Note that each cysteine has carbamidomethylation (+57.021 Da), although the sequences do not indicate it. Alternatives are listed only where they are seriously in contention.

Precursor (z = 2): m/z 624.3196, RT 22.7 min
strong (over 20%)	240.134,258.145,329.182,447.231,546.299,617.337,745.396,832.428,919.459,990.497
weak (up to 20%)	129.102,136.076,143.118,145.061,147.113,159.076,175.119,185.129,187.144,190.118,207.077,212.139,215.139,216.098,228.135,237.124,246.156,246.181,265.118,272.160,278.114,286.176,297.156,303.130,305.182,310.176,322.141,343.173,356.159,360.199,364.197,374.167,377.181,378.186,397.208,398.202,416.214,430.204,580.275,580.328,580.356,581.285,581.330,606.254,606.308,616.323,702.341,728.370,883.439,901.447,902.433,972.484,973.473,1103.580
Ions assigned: 175.119 = y1+; 246.156 = y2+; 360.199 = y3+; 447.231 = y4+; 546.299 = y5+; 617.337 = y6+; 745.396 = y7+; 832.428 = y8+; 919.459 = y9+; 990.497 = y10+; 1103.580 = y11+; 145.061 = b1+; 258.145 = b2+; 329.182 = b3+; 416.214 = b4+; 702.341 = b7+; 343.173 = y3-NH3+; 430.204 = y4-NH3+; 728.370 = y7-NH3+; 364.197 = y7-H2O++; 901.447 = y9-H2O+; 902.433 = y9-NH3+; 972.484 = y10-H2O+; 973.473 = y10-NH3+; 240.134 = b2-H2O+; 398.202 = b4-H2O+; 159.076 = internal-AS; 185.129 = internal-LA; 216.098 = internal-SQ; 272.160 = internal-LAS; 303.130 = internal-SSQ; 374.167 = internal-ASSQ
Proposed sequence: [+43.0058]-TLASSQAVSNAR
Confidence in the match: 99%
PTMs: carbamylation on the N-terminus; Calculated monoisotopic mass: 1246.6266 Da; Precursor error: -1.5 ppm; Bond coverage: 11 of 11; Protein: Glyoxalase domain-containing protein 4 (GLOD4, Q9HC38); Position in protein: 105-116; Protein's organism: Homo sapiens; Residues the ladder does not order: none

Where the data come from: The specimen is from Homo sapiens. Experimental condition: clinical group: histologically normal; time: adult; material: monocytes; extract: basic reversed-phase peptide fractionation; method: basic reversed-phase fractionation, LTQ Orbitrap Elite; fraction: 26. The method of fragmentation was HCD.